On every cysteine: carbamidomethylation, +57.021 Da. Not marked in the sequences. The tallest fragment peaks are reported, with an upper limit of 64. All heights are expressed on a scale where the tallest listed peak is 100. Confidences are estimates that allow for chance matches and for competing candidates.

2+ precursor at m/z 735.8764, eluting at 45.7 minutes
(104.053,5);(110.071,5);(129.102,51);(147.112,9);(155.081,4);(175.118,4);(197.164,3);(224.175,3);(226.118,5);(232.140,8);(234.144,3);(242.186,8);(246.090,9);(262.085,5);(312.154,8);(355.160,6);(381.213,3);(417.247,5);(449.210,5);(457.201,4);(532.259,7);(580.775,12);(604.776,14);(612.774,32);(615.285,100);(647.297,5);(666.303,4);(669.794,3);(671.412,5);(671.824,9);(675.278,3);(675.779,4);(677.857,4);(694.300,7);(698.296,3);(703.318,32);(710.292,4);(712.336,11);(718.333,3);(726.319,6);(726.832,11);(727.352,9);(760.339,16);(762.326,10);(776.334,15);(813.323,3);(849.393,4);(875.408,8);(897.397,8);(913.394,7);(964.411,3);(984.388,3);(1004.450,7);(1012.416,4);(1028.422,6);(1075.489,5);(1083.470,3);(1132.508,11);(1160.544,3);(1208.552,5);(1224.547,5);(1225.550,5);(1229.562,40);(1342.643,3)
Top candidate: KLPGAEIDDDGNVK
Match confidence: 0.99
Next best: none found
Modified residues: none | Elemental formula: C62H103N17O24 | Theoretical neutral mass: 1469.7362 Da | Share of listed intensity explained: 49% | Backbone bonds with an ion: 10 of 13 | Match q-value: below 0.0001 | Residues whose order the peaks leave open: G11-V13
Annotation: 129.10 y1-H2O+, 147.11 y1+, 155.08 internal-PG, 224.18 b2-H2O+, 226.12 internal-PGA, 242.19 b2+, 355.16 internal-PGAE, 417.25 y4+, 604.78 b12-NH3++, 615.29 y12++, 647.30 y6+, 671.82 y13++, 762.33 y7+, 875.41 y8+, 1004.45 y9+, 1075.49 y10+, 1132.51 y11+, 1229.56 y12+, 1342.64 y13+

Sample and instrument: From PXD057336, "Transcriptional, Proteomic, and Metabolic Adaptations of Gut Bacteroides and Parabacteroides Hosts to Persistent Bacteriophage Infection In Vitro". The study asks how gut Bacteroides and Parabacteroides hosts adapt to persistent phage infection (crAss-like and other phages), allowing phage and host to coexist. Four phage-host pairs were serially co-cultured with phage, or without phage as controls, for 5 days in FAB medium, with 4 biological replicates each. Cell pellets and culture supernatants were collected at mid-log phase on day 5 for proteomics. Protease used: trypsin. How were the spectra acquired? On Orbitrap Exploris 480, using HCD.